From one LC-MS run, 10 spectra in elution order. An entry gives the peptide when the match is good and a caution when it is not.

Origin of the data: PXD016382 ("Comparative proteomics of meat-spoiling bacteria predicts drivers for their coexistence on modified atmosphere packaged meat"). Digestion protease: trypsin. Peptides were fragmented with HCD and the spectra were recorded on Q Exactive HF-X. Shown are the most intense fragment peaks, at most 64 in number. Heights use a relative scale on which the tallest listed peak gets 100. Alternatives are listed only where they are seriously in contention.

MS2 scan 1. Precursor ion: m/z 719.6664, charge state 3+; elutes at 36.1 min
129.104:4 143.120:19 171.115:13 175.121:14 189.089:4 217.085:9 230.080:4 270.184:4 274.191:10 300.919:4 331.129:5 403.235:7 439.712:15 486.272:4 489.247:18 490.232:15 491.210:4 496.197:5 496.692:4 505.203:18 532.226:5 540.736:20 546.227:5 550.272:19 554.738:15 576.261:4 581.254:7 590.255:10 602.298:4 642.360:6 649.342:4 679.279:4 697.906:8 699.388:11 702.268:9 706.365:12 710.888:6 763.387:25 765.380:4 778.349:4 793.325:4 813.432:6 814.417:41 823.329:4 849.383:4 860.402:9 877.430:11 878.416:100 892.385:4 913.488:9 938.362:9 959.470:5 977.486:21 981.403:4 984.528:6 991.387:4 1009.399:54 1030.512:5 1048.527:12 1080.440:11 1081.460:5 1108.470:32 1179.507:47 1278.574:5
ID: TDNPEHEDAVAVN[Deamidated]GGVM[Oxidation]EVR picked at isotope +1
How sure: good
Mods: deamidation on N13 and oxidation on M17 | Explained intensity: 82% | Bonds covered: 15 of 19 | Residues the ladder does not order: T1-D2, P4-E7
Fragment annotation: 175.121 -> y1 +R | 274.191 -> y2 +V | 403.235 -> y3 +E | 550.272 -> y4 +M[Oxidation] | 649.342 -> y5 +V | 706.365 -> y6 +G | 763.387 -> y7 +G | 878.416 -> y8 +N[Deamidated] | 439.712 -> y8²⁺ | 977.486 -> y9 +V | 489.247 -> y9²⁺ | 1048.527 -> y10 +A | 217.085 -> b2 +TD | 331.129 -> b3 +N | 823.329 -> b7 | 938.362 -> b8 +D | 1009.399 -> b9 +A | 505.203 -> b9²⁺ | 1108.470 -> b10 +V | 554.738 -> b10²⁺ | 1179.507 -> b11 +A | 590.255 -> b11²⁺ | 1278.574 -> b12 +V | 486.272 -> y4-CH4SO | 699.388 -> y7-CH4SO | 814.417 -> y8-CH4SO | 860.402 -> y8-H2O | 913.488 -> y9-CH4SO | 959.470 -> y9-H2O | 984.528 -> y10-CH4SO | 1030.512 -> y10-H2O | 991.387 -> b9-H2O | 496.197 -> b9-H2O²⁺ | 496.692 -> b9-NH3²⁺ | 546.227 -> b10-NH3²⁺ | 581.254 -> b11-H2O²⁺ | 189.089 -> a2 | 981.403 -> a9 | 143.120 -> int(AV-CO) | 171.115 -> int(AV) | 230.080 -> int(DN) | 270.184 -> int(VAV) | 679.279 -> int(PEHEDA)

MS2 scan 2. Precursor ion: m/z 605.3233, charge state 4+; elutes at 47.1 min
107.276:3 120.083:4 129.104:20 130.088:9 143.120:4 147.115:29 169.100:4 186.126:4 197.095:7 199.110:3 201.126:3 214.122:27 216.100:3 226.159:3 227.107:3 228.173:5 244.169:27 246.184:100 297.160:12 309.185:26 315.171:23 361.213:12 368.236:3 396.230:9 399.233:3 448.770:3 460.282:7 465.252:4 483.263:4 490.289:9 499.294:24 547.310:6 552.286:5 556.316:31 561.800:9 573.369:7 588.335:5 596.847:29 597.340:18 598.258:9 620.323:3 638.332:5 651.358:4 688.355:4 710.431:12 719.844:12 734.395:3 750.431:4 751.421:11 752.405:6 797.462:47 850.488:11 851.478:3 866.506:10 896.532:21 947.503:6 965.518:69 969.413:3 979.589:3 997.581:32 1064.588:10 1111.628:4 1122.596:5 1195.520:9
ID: IKEPVIEGIPEGYTDNFRDPK picked at isotope +1
How sure: tentative
Fragment annotation: 147.115 -> y1 +K | 244.169 -> y2 +P | 719.844 -> y12²⁺ | 866.506 -> b8 | 979.589 -> b9 +I | 129.104 -> y1-H2O | 130.088 -> y1-NH3 | 226.159 -> y2-H2O | 120.083 -> immonium F

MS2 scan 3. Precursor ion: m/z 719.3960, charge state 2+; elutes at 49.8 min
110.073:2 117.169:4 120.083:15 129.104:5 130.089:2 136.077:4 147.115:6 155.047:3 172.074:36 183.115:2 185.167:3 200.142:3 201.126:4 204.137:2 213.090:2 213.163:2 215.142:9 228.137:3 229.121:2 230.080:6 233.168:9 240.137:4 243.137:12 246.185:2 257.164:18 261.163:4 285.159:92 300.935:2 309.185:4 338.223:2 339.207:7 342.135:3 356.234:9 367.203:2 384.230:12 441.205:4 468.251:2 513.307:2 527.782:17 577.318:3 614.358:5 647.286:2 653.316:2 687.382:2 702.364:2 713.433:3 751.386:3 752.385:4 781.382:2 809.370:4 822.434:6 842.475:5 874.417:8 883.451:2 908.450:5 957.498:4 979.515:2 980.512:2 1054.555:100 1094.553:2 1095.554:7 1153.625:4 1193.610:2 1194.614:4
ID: GNLVPDEVTN[Ammonia-loss]GIVK
How sure: fair
Fragment annotation: 147.115 -> y1 +K | 246.185 -> y2 +V | 513.307 -> y5 +N[Ammonia-loss]GI | 614.358 -> y6 +T | 713.433 -> y7 +V | 842.475 -> y8 +E | 957.498 -> y9 +D | 1054.555 -> y10 +P | 527.782 -> y10²⁺ | 1153.625 -> y11 +V | 577.318 -> y11²⁺ | 172.074 -> b2 +GN | 285.159 -> b3 +L | 384.230 -> b4 +V | 129.104 -> y1-H2O | 130.089 -> y1-NH3 | 155.047 -> b2-NH3 | 367.203 -> b4-NH3 | 908.450 -> b9-NH3 | 257.164 -> a3 | 356.234 -> a4 | 183.115 -> int(VT-H2O) | 185.167 -> int(LV-CO) | 200.142 -> int(NL-CO) | 201.126 -> int(VT) | 213.090 -> int(PD) | 213.163 -> int(LV) | 228.137 -> int(NL) | 229.121 -> int(EV) | 342.135 -> int(PDE) | 441.205 -> int(VPDE)

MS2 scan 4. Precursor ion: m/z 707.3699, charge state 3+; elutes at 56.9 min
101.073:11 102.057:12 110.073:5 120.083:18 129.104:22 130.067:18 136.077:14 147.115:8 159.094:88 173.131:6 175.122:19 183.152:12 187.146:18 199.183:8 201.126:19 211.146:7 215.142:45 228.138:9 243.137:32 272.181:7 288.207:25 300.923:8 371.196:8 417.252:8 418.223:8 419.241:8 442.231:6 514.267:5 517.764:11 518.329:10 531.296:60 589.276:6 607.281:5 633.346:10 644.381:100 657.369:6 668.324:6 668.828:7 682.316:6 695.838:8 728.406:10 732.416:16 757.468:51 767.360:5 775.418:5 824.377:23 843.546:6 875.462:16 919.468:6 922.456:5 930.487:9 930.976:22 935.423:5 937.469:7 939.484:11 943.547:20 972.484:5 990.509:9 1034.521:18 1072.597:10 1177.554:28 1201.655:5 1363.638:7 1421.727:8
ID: AKEGEWIGTLPIGYADGWR picked at isotope +1
How sure: good
Mods: none | Explained intensity: 21% | Bonds covered: 7 of 18 | Residues the ladder does not order: A1-T9, Y14-D16, G17-W18
Fragment annotation: 175.122 -> y1 +R | 418.223 -> y3 +GW | 767.360 -> y6 +YAD | 824.377 -> y7 +G | 937.469 -> y8 +I | 1034.521 -> y9 +P | 517.764 -> y9²⁺ | 972.484 -> b9 | 102.057 -> immonium E | 136.077 -> immonium Y | 159.094 -> immonium W

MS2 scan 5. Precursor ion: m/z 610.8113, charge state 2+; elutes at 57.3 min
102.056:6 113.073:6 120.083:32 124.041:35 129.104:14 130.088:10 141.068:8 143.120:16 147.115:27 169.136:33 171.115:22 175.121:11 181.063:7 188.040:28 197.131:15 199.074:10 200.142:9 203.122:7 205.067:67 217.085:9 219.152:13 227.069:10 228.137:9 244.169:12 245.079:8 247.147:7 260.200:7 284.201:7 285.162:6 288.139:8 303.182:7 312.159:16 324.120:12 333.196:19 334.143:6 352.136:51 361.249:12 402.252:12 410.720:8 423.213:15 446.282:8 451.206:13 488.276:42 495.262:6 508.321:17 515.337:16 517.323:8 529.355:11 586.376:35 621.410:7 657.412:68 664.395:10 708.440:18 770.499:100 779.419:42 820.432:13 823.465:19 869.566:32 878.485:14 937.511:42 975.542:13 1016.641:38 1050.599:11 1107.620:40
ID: EDPVDFALWK picked at isotope +1
How sure: firm
Mods: none | Explained intensity: 25% | Bonds covered: 8 of 9 | Residues the ladder does not order: E1-D2
Fragment annotation: 147.115 -> y1 +K | 333.196 -> y2 +W | 446.282 -> y3 +L | 517.323 -> y4 +A | 664.395 -> y5 +F | 779.419 -> y6 +D | 878.485 -> y7 +V | 975.542 -> y8 +P | 488.276 -> y8²⁺ | 245.079 -> b2 +ED | 129.104 -> y1-H2O | 130.088 -> y1-NH3 | 227.069 -> b2-H2O | 324.120 -> b3-H2O | 102.056 -> a1 | 217.085 -> a2 | 312.159 -> int(DPV) | 334.143 -> int(DFA) | 120.083 -> immonium F

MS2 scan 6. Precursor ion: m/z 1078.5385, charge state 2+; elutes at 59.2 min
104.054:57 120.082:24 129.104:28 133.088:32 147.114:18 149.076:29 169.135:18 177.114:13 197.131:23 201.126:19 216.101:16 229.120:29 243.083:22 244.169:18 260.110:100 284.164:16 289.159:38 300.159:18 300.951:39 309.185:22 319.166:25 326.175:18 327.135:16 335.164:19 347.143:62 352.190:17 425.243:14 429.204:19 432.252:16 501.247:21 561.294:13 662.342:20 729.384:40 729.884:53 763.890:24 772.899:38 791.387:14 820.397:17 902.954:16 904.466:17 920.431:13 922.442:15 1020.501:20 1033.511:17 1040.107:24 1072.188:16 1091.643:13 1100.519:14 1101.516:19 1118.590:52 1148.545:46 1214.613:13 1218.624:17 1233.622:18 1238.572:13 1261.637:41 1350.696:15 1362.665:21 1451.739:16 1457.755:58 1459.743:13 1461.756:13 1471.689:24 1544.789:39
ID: DLAESGMTMVVVTHEMGFAK picked at isotope +3
How sure: speculative
Fragment annotation: 147.114 -> y1 +K | 920.431 -> y8 | 1118.590 -> y10 +VV | 229.120 -> b2 +DL | 300.159 -> b3 +A | 429.204 -> b4 +E | 1471.689 -> b14 | 129.104 -> y1-H2O | 201.126 -> a2 | 104.054 -> immonium M | 120.082 -> immonium F

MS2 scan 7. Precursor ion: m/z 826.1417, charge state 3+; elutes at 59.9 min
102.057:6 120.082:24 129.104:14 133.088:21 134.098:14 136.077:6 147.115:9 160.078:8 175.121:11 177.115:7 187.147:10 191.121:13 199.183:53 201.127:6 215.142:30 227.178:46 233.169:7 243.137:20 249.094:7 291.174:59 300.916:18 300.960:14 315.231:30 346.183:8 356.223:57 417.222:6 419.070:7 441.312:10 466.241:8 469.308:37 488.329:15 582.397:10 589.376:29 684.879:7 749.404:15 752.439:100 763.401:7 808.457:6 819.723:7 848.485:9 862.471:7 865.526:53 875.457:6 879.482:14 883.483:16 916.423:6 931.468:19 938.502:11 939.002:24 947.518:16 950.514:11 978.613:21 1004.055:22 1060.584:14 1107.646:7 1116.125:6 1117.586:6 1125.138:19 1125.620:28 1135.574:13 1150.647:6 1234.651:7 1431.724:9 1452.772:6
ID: LLELIQGEKTENELIYTSLIR picked at isotope +1
How sure: firm
Mods: none | Explained intensity: 57% | Bonds covered: 12 of 20 | Residues the ladder does not order: G7-N12, S18-I20
Fragment annotation: 175.121 -> y1 +R | 488.329 -> y4 +SLI | 589.376 -> y5 +T | 752.439 -> y6 +Y | 865.526 -> y7 +I | 978.613 -> y8 +L | 1107.646 -> y9 +E | 883.483 -> y15²⁺ | 947.518 -> y16²⁺ +Q | 1004.055 -> y17²⁺ +I | 227.178 -> b2 +LL | 356.223 -> b3 +E | 469.308 -> b4 +L | 582.397 -> b5 +I | 684.879 -> b12²⁺ | 749.404 -> b13²⁺ +E | 938.502 -> y16-H2O²⁺ | 939.002 -> y16-NH3²⁺ | 1116.125 -> y19-H2O²⁺ | 199.183 -> a2 | 441.312 -> a4 | 201.127 -> int(SL) | 215.142 -> int(LE-CO) | 243.137 -> int(LE) | 102.057 -> immonium E | 136.077 -> immonium Y

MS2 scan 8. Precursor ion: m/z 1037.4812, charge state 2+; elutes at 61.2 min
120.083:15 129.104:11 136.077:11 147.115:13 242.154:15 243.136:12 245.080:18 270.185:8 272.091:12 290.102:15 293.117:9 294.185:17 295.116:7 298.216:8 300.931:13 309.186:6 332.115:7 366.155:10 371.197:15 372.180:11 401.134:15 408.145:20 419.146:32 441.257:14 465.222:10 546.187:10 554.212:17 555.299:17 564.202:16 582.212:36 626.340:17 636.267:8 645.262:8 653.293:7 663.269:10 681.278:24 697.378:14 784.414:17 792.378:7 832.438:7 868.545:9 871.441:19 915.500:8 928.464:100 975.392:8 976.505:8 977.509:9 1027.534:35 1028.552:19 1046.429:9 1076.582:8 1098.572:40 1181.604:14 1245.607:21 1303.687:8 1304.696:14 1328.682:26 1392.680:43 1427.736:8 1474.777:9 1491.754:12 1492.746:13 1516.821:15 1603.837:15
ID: SSDEYVFM[Oxidation]AVGSSAANFFK picked at isotope +1
How sure: firm
Mods: oxidation on M8 | Explained intensity: 74% | Bonds covered: 16 of 18 | Residues the ladder does not order: S1-D3
Fragment annotation: 147.115 -> y1 +K | 294.185 -> y2 +F | 441.257 -> y3 +F | 555.299 -> y4 +N | 626.340 -> y5 +A | 697.378 -> y6 +A | 784.414 -> y7 +S | 871.441 -> y8 +S | 928.464 -> y9 +G | 1027.534 -> y10 +V | 1098.572 -> y11 +A | 1245.607 -> y12 +M[Oxidation] | 1392.680 -> y13 +F | 1491.754 -> y14 +V | 290.102 -> b3 +SSD | 419.146 -> b4 +E | 582.212 -> b5 +Y | 681.278 -> b6 +V | 975.392 -> b8 +FM[Oxidation] | 1046.429 -> b9 +A | 129.104 -> y1-H2O | 1181.604 -> y12-CH4SO | 1328.682 -> y13-CH4SO | 272.091 -> b3-H2O | 401.134 -> b4-H2O | 564.202 -> b5-H2O | 663.269 -> b6-H2O | 554.212 -> a5 | 245.080 -> int(DE) | 293.117 -> int(EY) | 295.116 -> int(FM[Oxidation]) | 332.115 -> int(SDE) | 366.155 -> int(FM[Oxidation]A) | 408.145 -> int(DEY) | 465.222 -> int(VFM[Oxidation]A) | 120.083 -> immonium F | 136.077 -> immonium Y | 1492.746 -> y14 M+1

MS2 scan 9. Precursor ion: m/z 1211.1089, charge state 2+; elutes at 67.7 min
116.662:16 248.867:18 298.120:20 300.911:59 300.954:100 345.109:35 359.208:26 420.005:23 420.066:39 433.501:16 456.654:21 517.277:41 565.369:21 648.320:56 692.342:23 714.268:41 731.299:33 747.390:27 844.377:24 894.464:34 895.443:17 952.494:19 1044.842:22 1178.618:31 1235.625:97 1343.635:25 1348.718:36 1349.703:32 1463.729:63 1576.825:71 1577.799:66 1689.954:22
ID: DNDVDTAIIDLGGNIFVMGTSPR picked at isotope +1
How sure: firm
Mods: none | Explained intensity: 52% | Bonds covered: 12 of 22 | Residues the ladder does not order: D1-D3, V4-A7, G13-I15, G19-T20, S21-R23
Fragment annotation: 359.208 -> y3 +SPR | 517.277 -> y5 +GT | 648.320 -> y6 +M | 747.390 -> y7 +V | 894.464 -> y8 +F | 1178.618 -> y11 +GNI | 1235.625 -> y12 +G | 1348.718 -> y13 +L | 1463.729 -> y14 +D | 1576.825 -> y15 +I | 345.109 -> b3 +DND | 731.299 -> b7 | 844.377 -> b8 +I | 714.268 -> b7-NH3

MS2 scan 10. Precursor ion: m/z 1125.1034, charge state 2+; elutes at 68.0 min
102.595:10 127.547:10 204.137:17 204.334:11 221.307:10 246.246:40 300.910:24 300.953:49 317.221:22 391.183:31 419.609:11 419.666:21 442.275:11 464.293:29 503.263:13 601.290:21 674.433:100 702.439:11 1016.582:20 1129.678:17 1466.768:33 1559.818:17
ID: WFGLNASDVEIENVPLFLGK picked at isotope +1
How sure: good
Mods: none | Explained intensity: 49% | Bonds covered: 7 of 19 | Residues the ladder does not order: W1-G3, L4-E10, E12-V14, P15-L16, G19-K20
Fragment annotation: 204.137 -> y2 +GK | 317.221 -> y3 +L | 464.293 -> y4 +F | 674.433 -> y6 +PL | 1016.582 -> y9 +ENV | 1129.678 -> y10 +I | 391.183 -> b3 +WFG | 601.290 -> b5-NH3